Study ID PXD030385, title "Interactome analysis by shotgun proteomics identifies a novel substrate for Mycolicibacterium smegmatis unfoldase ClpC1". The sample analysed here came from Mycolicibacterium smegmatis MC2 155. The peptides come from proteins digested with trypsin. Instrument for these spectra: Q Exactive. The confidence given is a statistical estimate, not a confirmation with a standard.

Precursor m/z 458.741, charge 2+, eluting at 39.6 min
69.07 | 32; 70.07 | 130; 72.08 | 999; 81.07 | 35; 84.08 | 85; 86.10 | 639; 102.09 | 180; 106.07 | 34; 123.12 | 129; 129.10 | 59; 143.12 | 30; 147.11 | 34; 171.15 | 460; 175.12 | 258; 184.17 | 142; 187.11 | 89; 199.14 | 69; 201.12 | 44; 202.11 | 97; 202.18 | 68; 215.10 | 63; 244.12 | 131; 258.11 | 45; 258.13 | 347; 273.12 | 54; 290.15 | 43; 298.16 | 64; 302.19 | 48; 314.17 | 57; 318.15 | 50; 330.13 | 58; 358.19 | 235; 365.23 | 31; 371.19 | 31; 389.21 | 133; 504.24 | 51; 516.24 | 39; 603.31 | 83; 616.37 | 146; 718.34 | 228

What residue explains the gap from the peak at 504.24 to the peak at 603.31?
The residue mass of valine (V) is 99.07, which matches the gap of 99.07.

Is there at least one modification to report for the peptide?
No modification to report.

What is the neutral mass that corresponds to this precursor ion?
The expression (m/z − 1.00728) × 2 evaluates to 915.467 Da.

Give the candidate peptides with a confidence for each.
1) VVDVDVDR, 99%

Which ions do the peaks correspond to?
72.08 = V immonium | 171.15 = a2 | 175.12 = y1 | 187.11 = int(VD-CO) | 199.14 = b2 | 215.10 = int(VD) | 273.12 = y2-NH3 | 290.15 = y2 | 314.17 = b3 | 330.13 = int(DVD) | 389.21 = y3 | 504.24 = y4 | 603.31 = y5 | 718.34 = y6